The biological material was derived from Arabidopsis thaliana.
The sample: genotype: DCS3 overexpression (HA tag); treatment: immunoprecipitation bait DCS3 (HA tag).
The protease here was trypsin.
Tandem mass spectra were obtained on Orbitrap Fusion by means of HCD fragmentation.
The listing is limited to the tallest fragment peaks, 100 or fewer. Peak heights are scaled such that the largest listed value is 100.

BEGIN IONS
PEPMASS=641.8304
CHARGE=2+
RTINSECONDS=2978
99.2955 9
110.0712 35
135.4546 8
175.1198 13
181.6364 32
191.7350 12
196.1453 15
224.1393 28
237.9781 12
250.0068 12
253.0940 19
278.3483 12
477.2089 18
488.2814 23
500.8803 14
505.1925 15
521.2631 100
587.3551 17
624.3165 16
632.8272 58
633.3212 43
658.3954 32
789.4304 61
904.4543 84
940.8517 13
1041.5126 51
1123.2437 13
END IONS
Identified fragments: 175.1198 [y1+ +R], 488.2814 [y4+ +ALE], 587.3551 [y5+ +V], 658.3954 [y6+ +A], 789.4304 [y7+ +M], 904.4543 [y8+ +D], 1041.5126 [y9+ +H], 521.2631 [y9++], 224.1393 [b2-H2O+], 477.2089 [b4-NH3+], 632.8272 [precursor-H2O++], 633.3212 [precursor-NH3++], 253.0940 [int(HD)], 110.0712 [Imm-H]
Putative peptide: QLHDMAVALER, very strong
Modified residues: none | Chemical formula: C54H91N17O17S | Share of listed intensity explained: 76% | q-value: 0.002